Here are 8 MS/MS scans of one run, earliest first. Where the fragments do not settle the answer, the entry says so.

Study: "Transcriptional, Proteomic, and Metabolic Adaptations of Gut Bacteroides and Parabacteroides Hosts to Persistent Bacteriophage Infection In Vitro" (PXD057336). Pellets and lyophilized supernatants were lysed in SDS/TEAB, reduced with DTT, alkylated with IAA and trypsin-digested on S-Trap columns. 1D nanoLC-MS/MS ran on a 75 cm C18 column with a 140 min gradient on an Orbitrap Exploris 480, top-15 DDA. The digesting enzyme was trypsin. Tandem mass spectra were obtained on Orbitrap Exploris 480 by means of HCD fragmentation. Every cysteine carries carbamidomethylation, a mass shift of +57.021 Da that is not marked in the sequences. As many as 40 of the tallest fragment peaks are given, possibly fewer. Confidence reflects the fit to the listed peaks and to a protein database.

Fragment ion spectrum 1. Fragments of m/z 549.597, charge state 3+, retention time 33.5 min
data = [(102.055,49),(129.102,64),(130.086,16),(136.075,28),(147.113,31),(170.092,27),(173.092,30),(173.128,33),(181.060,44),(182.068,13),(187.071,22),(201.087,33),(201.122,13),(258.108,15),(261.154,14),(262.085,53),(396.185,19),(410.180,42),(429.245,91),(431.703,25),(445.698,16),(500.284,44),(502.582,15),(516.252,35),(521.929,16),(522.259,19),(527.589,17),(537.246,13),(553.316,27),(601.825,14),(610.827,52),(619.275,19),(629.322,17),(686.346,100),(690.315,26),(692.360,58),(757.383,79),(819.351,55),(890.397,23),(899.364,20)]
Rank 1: AEKVDM(ox)EAAGEAPANK
Conf.: near certain, 99%
Labelled peaks: y1 147.113; y2 261.154; y4 429.245; y5 500.284; y6 629.322; y7 686.346; y8 757.383; b2 201.087; b6 690.315; b7 819.351; b7(2+) 410.180; b8 890.397; b8(2+) 445.698; y1-H2O 129.102; y1-NH3 130.086; a2 173.092; int GE 187.071; int AGE 258.108; E immonium 102.055

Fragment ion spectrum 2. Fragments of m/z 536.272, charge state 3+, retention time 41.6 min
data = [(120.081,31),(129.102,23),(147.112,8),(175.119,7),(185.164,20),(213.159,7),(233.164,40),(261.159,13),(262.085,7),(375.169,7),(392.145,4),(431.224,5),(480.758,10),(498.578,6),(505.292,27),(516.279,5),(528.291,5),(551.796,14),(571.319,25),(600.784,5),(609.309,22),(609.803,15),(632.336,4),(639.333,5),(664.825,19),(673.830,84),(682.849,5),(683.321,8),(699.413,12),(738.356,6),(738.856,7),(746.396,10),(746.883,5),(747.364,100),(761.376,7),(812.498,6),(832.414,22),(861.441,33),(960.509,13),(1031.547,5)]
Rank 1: IFEDAAKAEERAEK
Conf.: near certain, 99%
Labelled peaks: y1 147.112; y5 632.336; y6 761.376; y7 832.414; y8 960.509; y8(2+) 480.758; y9 1031.547; y9(2+) 516.279; y10(2+) 551.796; y11(2+) 609.309; y12(2+) 673.830; y13(2+) 747.364; y13(3+) 498.578; b2 261.159; y1-H2O 129.102; y12-H2O(2+) 664.825; y13-H2O(2+) 738.356; y13-NH3(2+) 738.856; a2 233.164; int FED 392.145; F immonium 120.081

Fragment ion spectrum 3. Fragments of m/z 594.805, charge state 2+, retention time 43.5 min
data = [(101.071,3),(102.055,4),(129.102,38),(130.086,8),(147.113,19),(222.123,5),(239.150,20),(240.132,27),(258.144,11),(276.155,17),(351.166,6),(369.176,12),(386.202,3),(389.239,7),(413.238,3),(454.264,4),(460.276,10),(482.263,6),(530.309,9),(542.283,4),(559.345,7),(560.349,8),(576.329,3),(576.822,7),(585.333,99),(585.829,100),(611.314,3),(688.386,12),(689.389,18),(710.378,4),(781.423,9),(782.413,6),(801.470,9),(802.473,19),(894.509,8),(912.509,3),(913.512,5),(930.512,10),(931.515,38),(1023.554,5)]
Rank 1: LAM(ox)AAAGVPTDR
Conf.: toss-up, 60%
Alternative assignments: KFYNTM(ox)LQK - long shot, 5%
Labelled peaks (best match): none
Likely co-fragmented peptide: QKEIEVAIEK, charge 2, m/z 593.84; its peaks: y1 147.113; y2 276.155; b3 386.202; y3 389.239; y4 460.276; y5 559.345; y6 688.386; y7 801.470; y8 930.512

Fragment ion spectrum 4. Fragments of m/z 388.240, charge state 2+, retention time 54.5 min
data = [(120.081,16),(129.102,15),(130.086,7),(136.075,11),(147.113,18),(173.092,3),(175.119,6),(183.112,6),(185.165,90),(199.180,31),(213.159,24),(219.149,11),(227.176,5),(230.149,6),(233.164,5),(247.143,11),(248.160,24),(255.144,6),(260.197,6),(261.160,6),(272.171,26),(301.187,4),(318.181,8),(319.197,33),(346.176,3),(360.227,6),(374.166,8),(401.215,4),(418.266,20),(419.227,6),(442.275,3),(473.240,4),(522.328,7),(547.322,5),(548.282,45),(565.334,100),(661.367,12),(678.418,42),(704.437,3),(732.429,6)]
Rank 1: IIMVATK
Conf.: very likely, 90%
Labelled peaks: y1 147.113; y2 248.160; y3 319.197; y4 418.266; b2 227.176; y1-H2O 129.102; y1-NH3 130.086; y2-H2O 230.149; y3-H2O 301.187; a2 199.180

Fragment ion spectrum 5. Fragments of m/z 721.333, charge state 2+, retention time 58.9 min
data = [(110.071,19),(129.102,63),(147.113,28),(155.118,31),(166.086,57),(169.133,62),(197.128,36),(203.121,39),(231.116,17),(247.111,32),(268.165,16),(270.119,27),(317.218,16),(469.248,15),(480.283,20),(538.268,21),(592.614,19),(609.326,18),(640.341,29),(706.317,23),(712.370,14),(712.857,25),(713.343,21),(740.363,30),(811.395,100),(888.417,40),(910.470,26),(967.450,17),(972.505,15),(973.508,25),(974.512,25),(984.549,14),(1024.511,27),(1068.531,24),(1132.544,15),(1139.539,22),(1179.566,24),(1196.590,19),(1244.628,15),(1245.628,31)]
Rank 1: GGSTDNVAMEYGLK
Conf.: near certain, 99%
Labelled peaks: y1 147.113; y3 317.218; y4 480.283; y5 609.326; y6 740.363; y7 811.395; y8 910.470; y9 1024.511; y10 1139.539; y1-H2O 129.102

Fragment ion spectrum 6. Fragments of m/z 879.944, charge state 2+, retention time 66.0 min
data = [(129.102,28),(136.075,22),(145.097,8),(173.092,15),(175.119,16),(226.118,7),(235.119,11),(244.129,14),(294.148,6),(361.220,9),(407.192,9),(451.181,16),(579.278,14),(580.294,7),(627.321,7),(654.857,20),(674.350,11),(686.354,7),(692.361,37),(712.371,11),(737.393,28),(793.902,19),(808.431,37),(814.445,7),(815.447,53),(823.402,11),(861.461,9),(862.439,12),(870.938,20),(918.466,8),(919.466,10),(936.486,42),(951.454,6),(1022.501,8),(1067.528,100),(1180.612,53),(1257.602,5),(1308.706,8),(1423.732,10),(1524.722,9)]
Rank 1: TAYDKIMQAGGYVSVR
Conf.: near certain, 99%
Labelled peaks: y1 175.119; y3 361.220; y7 737.393; y8 808.431; y9 936.486; y10 1067.528; y11 1180.612; y12 1308.706; y12(2+) 654.857; y13 1423.732; y13(2+) 712.371; y14(2+) 793.902; b2 173.092; b4 451.181; b5 579.278; b6 692.361; b7 823.402; b8 951.454; b9 1022.501; y9-NH3 919.466; b6-H2O 674.350; a2 145.097; precursor-H2O(2+) 870.938; int DK 244.129; int YDK 407.192; Y immonium 136.075

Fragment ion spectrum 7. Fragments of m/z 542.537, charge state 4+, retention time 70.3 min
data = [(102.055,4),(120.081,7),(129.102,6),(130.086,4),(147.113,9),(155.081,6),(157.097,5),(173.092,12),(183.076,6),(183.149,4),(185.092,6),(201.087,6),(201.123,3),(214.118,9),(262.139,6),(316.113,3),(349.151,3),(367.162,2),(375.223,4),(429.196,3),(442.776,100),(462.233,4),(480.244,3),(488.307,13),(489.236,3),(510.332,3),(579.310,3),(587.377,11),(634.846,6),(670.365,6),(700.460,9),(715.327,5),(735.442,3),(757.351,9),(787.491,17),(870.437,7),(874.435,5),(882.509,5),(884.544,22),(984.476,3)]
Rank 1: IM(ox)IDPELAGVTIEHKEEVK
Conf.: toss-up, 45%
Alternative assignments: IM(ox)IDPELAGVTLEHKEEVK - toss-up, 45%
Labelled peaks (best match): y1 147.113; y3 375.223; y11(2+) 634.846; y12(2+) 670.365; b4 489.236; b6 715.327; y1-H2O 129.102; y1-NH3 130.086; E immonium 102.055
Likely co-fragmented peptide: EAPSLVLIDK, charge 2, m/z 542.81; its peaks: b2 201.087; y2 262.139; y4 488.307; y5 587.377; y6 700.460; y7 787.491; y8 884.544

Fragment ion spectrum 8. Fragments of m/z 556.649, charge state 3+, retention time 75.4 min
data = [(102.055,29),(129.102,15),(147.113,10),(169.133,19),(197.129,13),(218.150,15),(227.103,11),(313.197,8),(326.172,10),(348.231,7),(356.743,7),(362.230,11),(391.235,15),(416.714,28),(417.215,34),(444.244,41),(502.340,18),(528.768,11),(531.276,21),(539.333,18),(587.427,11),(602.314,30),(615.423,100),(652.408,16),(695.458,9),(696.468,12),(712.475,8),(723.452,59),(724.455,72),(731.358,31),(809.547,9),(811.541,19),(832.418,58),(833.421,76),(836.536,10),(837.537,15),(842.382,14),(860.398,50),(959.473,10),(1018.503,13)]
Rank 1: SRVPVLAIPENTPFK
Conf.: very likely, 90%
Labelled peaks: y1 147.113; y3 391.235; y7 832.418; y7(2+) 416.714; b5 539.333; b7 723.452; b7(2+) 362.230; b8 836.536; y1-H2O 129.102; a7 695.458; E immonium 102.055